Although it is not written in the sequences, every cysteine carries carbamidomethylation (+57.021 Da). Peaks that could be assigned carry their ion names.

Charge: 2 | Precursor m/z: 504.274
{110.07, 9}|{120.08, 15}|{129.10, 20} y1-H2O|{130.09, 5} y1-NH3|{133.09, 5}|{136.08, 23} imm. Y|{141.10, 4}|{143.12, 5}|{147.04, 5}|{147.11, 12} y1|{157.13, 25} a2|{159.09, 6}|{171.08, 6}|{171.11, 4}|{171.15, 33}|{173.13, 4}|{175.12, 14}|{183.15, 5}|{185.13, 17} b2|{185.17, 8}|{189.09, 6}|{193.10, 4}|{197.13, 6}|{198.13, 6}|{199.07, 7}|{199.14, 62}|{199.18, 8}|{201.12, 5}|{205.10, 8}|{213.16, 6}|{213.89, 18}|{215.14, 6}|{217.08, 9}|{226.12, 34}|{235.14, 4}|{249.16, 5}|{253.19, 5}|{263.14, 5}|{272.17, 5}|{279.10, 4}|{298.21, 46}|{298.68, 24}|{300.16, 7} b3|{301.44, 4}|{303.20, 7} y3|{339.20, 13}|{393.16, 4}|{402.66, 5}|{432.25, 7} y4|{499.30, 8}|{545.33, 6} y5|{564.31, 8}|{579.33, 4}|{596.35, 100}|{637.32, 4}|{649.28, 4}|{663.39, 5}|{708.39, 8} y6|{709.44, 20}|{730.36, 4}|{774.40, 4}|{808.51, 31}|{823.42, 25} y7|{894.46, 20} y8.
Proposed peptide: LADYLEGVK
How sure: 99%
Next best: none
Elemental formula: C46H74N10O15
Share of listed intensity explained: 23%
Bond coverage: 7 of 8
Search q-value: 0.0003
Protein: Cytochrome c oxidase assembly factor 7 (coa7, Q5TYQ3)
Protein's organism: Danio rerio
Measured neutral mass: 1006.533 Da

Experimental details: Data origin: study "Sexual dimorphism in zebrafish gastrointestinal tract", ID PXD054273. The sample was taken from Danio rerio. Recorded for this sample: material: gastrointestinal tract. Protein cleavage by trypsin. MS/MS on Q Exactive HF, fragmentation by HCD.